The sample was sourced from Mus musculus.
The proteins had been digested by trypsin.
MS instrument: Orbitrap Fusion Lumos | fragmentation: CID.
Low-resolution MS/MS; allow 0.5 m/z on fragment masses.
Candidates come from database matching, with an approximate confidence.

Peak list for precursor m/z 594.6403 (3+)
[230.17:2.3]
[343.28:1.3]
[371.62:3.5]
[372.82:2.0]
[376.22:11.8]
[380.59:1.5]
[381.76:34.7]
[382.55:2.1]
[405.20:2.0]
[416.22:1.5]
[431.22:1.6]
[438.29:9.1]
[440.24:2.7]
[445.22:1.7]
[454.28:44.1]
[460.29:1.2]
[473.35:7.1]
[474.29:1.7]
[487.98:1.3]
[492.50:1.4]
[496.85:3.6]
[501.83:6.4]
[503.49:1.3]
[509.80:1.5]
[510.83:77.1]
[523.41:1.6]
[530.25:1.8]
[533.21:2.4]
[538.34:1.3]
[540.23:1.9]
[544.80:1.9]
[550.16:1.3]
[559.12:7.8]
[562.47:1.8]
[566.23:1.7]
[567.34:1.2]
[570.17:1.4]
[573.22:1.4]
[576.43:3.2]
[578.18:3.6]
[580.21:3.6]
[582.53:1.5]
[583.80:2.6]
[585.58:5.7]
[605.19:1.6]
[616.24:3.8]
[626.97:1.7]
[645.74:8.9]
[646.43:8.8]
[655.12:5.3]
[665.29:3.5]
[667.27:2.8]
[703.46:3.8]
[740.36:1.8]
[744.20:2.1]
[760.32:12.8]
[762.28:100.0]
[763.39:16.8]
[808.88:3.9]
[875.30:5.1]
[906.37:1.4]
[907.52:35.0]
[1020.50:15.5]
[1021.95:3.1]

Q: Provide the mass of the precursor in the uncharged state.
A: Taking the proton mass 1.00728 off the m/z and then multiplying by 3 gives 1780.899 Da.

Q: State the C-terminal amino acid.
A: Phenylalanine, F.

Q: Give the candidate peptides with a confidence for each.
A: [TMT6plex]-DASLSGFLPSFQHF
Confidence: very strong
Also possible: -

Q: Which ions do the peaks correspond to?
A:
| m/z | ion |
|---|---|
| 762.28 | y6 |
| 510.83 | b8^2+ |
| 454.28 | b7^2+ |
| 907.52 | b7 |
| 381.76 | y6^2+ |
| 763.39 | y6 isotope |
| 1020.50 | b8 |
| 760.32 | b6 |
| 438.29 | y7^2+ |
| 501.83 | b8-H2O^2+ |
| 875.30 | y7 |
| 808.88 | b13^2+ |
| 616.24 | b4 |
| 578.18 | y4 |
| 665.29 | y5 |
| 667.27 | b11-H2O^2+ |
| 583.80 | y10^2+ |
| 744.20 | y6-H2O |

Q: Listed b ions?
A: b4, b6, b7, b8 and b13.

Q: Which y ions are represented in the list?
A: y4, y5, y6, y7 and y10.

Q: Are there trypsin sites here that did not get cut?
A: None present.